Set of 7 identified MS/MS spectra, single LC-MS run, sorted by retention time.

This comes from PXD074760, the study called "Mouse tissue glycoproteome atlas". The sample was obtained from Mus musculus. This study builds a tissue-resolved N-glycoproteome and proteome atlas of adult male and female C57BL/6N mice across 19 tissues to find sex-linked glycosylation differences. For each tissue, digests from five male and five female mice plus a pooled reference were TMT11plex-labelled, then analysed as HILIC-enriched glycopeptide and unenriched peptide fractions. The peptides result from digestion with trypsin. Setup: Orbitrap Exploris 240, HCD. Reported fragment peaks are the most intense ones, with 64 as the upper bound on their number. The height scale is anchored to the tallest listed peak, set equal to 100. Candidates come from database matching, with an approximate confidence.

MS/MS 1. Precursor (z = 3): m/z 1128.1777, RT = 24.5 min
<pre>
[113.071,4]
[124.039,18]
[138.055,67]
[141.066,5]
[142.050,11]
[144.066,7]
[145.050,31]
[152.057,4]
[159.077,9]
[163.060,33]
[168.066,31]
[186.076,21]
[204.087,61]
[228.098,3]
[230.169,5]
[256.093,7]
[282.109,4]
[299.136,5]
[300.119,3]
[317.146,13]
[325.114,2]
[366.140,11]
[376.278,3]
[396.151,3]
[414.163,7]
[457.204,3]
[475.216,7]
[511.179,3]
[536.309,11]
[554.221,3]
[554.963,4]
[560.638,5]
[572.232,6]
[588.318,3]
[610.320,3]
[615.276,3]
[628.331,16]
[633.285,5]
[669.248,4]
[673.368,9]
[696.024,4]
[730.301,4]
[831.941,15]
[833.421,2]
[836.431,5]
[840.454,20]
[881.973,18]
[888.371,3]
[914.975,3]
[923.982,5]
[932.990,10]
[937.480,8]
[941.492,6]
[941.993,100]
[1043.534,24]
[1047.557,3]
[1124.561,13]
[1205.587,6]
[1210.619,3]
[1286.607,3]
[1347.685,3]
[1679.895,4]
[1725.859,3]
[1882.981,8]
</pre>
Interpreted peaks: 941.993 (Y1^2) | 138.055 (oxonium HexNAc fragment) | 204.087 (oxonium HexNAc) | 168.066 (oxonium HexNAc-2H2O) | 1043.534 (Y2^2) | 186.076 (oxonium HexNAc-H2O) | 840.454 (Y0^2) | 628.331 (Y1^3) | 1124.561 (Y3^2) | 536.309 (y2) | 366.140 (oxonium HexHexNAc) | 673.368 (y3) | 937.480 (y5) | 1882.981 (Y1) | 144.066 (oxonium HexNAc fragment) | 1205.587 (Y4^2) | 836.431 (y4) | 560.638 (Y0^3) | 230.169 (cleaved tag) | 1679.895 (Y0) | 696.024 (Y2^3) | 376.278 (y1)
Suggested sequence: [TMT6plex]-ASQNITYHC[Carbamidomethyl]K[TMT6plex] plus an N-glycan near 1703 Da; its composition is open
Match confidence: probable

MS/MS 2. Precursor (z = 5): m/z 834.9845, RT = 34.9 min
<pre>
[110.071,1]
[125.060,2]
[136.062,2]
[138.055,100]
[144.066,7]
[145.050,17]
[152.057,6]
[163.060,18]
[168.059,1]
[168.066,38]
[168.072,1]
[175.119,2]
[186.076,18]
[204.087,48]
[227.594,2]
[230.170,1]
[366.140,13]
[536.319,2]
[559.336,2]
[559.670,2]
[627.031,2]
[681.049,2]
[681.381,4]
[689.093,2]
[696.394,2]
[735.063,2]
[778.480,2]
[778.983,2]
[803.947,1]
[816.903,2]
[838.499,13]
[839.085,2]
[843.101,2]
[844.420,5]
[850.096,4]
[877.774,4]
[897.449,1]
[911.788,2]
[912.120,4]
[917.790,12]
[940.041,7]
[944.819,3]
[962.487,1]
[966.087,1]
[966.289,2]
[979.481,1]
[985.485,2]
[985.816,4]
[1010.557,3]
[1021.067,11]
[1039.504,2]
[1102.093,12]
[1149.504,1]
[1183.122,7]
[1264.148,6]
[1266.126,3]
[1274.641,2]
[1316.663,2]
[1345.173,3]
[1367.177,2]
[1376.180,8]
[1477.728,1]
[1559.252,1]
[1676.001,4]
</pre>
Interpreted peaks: 138.055 (oxonium HexNAc fragment) | 204.087 (oxonium HexNAc) | 168.066 (oxonium HexNAc-2H2O) | 186.076 (oxonium HexNAc-H2O) | 366.140 (oxonium HexHexNAc) | 917.790 (Y1^3) | 1376.180 (Y1^2) | 144.066 (oxonium HexNAc fragment) | 985.816 (Y2^3 isotope) | 850.096 (Y0^3) | 1010.557 (y8) | 1274.641 (Y0^2) | 1039.504 (y17-NH3^2) | 536.319 (y4) | 175.119 (y1) | 985.485 (Y2^3) | 696.394 (b4) | 962.487 (b6-H2O) | 110.071 (imm. H) | 230.170 (cleaved tag) | 1477.728 (Y2^2)
Suggested sequence: [TMT6plex]-HSIEHFNNNTDHSHLFTLR, glycosylated (about 1623 Da of glycan, composition uncertain)
Match confidence: probable

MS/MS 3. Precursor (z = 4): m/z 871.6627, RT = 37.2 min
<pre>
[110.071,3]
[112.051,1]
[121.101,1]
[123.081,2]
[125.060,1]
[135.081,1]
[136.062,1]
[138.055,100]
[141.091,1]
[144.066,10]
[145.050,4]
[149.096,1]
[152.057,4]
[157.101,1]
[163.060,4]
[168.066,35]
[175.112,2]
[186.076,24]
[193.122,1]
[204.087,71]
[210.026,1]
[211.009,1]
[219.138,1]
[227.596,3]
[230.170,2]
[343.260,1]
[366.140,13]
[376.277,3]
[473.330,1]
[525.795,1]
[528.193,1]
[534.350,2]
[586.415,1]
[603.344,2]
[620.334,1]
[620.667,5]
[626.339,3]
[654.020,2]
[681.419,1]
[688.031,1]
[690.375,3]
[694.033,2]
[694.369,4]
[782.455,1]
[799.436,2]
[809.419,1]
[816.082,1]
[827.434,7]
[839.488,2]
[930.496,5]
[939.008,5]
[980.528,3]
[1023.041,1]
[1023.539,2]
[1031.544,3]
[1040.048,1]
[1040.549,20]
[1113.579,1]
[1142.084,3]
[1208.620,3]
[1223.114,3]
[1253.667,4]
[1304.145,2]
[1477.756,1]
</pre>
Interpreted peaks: 138.055 (oxonium HexNAc fragment) | 204.087 (oxonium HexNAc) | 168.066 (oxonium HexNAc-2H2O) | 186.076 (oxonium HexNAc-H2O) | 1040.549 (Y1^2) | 366.140 (oxonium HexHexNAc) | 144.066 (oxonium HexNAc fragment) | 827.434 (b5) | 939.008 (Y0^2) | 694.369 (Y1^3 isotope) | 1223.114 (Y3^2) | 690.375 (b4) | 1142.084 (Y2^2) | 110.071 (imm. H) | 376.277 (y1) | 626.339 (Y0^3) | 694.033 (Y1^3) | 230.170 (cleaved tag) | 839.488 (y6) | 799.436 (a5) | 603.344 (b3) | 1304.145 (Y4^2) | 534.350 (y3) | 681.419 (y4) | 809.419 (b5-H2O) | 528.193 (oxonium Hex2HexNAc) | 343.260 (b1) | 1113.579 (Y1+Fuc^2) | 525.795 (y8^2) | 782.455 (y5)
Suggested sequence: [TMT6plex]-IMESHPNGTFSAK[TMT6plex] plus an N-glycan near 1607 Da; its composition is open
Match confidence: probable

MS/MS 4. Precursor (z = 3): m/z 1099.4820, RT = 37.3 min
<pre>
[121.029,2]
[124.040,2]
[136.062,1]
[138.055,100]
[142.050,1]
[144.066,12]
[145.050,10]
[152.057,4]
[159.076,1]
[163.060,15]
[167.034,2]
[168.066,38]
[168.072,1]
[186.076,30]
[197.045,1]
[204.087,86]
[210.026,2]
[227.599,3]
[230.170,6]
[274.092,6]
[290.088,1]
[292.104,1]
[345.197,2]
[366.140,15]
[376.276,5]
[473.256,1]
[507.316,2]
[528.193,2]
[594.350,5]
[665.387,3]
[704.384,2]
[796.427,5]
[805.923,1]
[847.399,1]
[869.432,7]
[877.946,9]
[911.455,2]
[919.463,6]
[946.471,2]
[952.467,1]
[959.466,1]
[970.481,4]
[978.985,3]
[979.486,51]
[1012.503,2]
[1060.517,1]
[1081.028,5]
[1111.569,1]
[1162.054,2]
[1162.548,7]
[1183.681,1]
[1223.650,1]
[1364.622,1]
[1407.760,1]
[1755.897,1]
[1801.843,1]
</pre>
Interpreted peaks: 138.055 (oxonium HexNAc fragment) | 204.087 (oxonium HexNAc) | 979.486 (Y1^2) | 168.066 (oxonium HexNAc-2H2O) | 186.076 (oxonium HexNAc-H2O) | 366.140 (oxonium HexHexNAc) | 144.066 (oxonium HexNAc fragment) | 877.946 (Y0^2) | 230.170 (cleaved tag) | 1081.028 (Y2^2) | 594.350 (y3) | 796.427 (y5) | 376.276 (y1) | 665.387 (y4) | 345.197 (b1) | 1162.054 (Y3^2) | 1012.503 (y7) | 507.316 (y2) | 528.193 (oxonium Hex2HexNAc) | 911.455 (y6) | 959.466 (b7) | 1111.569 (y8) | 473.256 (b2) | 159.076 (int. AS)
Suggested sequence: [TMT6plex]-DQGNVTDMASMK[TMT6plex] with an N-glycan of about 1541 Da, composition not settled, taking the precursor as the M+1 isotope peak
Match confidence: probable

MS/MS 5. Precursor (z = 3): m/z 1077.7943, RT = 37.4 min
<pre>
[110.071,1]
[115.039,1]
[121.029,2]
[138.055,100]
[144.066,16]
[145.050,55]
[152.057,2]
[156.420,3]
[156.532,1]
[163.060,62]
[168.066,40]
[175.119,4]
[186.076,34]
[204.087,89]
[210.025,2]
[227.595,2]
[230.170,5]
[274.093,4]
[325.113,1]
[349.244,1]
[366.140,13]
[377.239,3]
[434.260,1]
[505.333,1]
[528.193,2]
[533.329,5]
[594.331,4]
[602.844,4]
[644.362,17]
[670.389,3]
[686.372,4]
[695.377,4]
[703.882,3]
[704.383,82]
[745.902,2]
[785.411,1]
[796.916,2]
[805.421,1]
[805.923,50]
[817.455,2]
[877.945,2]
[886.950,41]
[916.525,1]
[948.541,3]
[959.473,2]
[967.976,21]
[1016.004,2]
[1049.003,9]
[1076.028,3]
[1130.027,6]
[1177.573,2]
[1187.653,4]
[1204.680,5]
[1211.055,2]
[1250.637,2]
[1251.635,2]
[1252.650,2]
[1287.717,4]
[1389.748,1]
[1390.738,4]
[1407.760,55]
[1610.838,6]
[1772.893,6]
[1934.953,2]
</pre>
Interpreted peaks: 138.055 (oxonium HexNAc fragment) | 204.087 (oxonium HexNAc) | 704.383 (Y1^2) | 1407.760 (Y1) | 805.923 (Y2^2) | 886.950 (Y3^2) | 168.066 (oxonium HexNAc-2H2O) | 186.076 (oxonium HexNAc-H2O) | 967.976 (Y4^2) | 144.066 (oxonium HexNAc fragment) | 366.140 (oxonium HexHexNAc) | 1049.003 (Y5^2) | 1610.838 (Y2) | 1772.893 (Y3) | 230.170 (cleaved tag) | 533.329 (b3) | 1204.680 (Y0) | 175.119 (y1) | 602.844 (Y0^2) | 670.389 (b4) | 377.239 (b1) | 528.193 (oxonium Hex2HexNAc) | 817.455 (b5) | 1934.953 (Y4) | 110.071 (imm. H) | 916.525 (b6) | 434.260 (b2) | 349.244 (a1) | 505.333 (a3)
Suggested sequence: [TMT6plex]-FGVHFVNR plus an N-glycan near 2027 Da; its composition is open
Match confidence: probable

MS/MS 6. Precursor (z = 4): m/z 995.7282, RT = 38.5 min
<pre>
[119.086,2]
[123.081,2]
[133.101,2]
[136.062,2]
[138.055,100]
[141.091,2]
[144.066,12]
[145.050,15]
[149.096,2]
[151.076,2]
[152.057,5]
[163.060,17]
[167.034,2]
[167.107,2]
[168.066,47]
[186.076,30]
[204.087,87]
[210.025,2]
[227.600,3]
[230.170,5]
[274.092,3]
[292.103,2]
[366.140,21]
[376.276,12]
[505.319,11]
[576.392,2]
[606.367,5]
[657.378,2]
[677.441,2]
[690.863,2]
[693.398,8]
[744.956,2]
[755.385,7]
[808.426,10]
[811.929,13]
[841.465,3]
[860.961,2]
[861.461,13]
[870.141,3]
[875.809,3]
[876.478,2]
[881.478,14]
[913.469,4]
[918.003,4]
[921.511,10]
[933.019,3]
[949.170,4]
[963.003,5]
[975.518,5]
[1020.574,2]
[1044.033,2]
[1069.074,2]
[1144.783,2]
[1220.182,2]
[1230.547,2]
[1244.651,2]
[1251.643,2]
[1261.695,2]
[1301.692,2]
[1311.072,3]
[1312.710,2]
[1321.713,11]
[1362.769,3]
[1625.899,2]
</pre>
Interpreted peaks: 138.055 (oxonium HexNAc fragment) | 204.087 (oxonium HexNAc) | 168.066 (oxonium HexNAc-2H2O) | 186.076 (oxonium HexNAc-H2O) | 366.140 (oxonium HexHexNAc) | 881.478 (Y1^3) | 144.066 (oxonium HexNAc fragment) | 376.276 (y1) | 1321.713 (Y1^2) | 505.319 (y2) | 808.426 (y5) | 921.511 (y6) | 693.398 (y4) | 755.385 (y11^2) | 606.367 (y3) | 230.170 (cleaved tag) | 949.170 (Y2^3) | 1020.574 (y7) | 1220.182 (Y0^2)
Suggested sequence: [TMT6plex]-K[TMT6plex]TNQSC[Carbamidomethyl]ELVIDSTEK[TMT6plex] with an N-glycan of about 1541 Da, composition not settled
Match confidence: probable

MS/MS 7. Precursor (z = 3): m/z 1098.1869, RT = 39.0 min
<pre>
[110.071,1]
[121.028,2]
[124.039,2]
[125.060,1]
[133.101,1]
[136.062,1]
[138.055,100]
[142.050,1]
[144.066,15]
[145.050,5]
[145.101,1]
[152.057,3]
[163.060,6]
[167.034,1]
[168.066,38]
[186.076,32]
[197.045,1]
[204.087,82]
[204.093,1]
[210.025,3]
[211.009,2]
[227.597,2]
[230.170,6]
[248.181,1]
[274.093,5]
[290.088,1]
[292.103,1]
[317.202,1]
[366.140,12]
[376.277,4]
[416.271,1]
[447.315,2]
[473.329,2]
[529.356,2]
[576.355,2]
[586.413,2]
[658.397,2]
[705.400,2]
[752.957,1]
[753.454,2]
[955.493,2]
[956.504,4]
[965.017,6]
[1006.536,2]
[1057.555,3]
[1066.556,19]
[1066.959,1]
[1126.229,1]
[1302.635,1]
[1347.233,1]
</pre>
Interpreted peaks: 138.055 (oxonium HexNAc fragment) | 204.087 (oxonium HexNAc) | 168.066 (oxonium HexNAc-2H2O) | 186.076 (oxonium HexNAc-H2O) | 1066.556 (Y1^2) | 144.066 (oxonium HexNAc fragment) | 366.140 (oxonium HexHexNAc) | 965.017 (Y0^2) | 230.170 (cleaved tag) | 376.277 (y1) | 447.315 (y2) | 576.355 (y3) | 658.397 (b4) | 705.400 (y4) | 529.356 (b3) | 955.493 (y6) | 317.202 (b1) | 416.271 (b2)
Suggested sequence: [TMT6plex]-SVLENTTSYEEAK[TMT6plex] with an N-glycan of about 1363 Da, composition not settled, taking the precursor as the M+1 isotope peak
Match confidence: probable